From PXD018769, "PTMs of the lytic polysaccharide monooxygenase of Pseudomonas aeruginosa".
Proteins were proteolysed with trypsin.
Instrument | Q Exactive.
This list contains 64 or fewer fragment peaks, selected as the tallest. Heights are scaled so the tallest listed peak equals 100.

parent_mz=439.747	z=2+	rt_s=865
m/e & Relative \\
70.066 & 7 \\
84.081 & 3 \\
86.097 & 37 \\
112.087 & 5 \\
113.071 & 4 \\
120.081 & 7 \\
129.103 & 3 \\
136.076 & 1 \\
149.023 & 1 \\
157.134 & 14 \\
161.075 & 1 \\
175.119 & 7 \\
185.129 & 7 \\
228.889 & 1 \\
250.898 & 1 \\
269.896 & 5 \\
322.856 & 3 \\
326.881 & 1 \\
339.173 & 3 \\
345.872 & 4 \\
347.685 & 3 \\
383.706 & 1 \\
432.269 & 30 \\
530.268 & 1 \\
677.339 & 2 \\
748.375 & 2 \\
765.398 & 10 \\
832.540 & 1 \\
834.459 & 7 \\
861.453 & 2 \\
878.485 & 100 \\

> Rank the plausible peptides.
LAFDRTR (prob. 95%)

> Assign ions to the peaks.
mz,ion
86.097,imm L/I
112.087,imm R-17
120.081,imm F
157.134,a2
175.119,y1
185.129,b2
339.173,y5-17^2+
347.685,y5^2+
432.269,y3
530.268,y4-17
677.339,y5-17
748.375,y6-17
765.398,y6
878.485,precursor

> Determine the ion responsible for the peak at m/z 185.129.
m/z 185.129 is due to b2, that is, the first 2 residues (LA), charge 1+.

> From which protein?
Large ribosomal subunit protein bL17 (rplQ, O52761), residues 65 to 71.

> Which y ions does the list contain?
y1, y3, y5 and y6.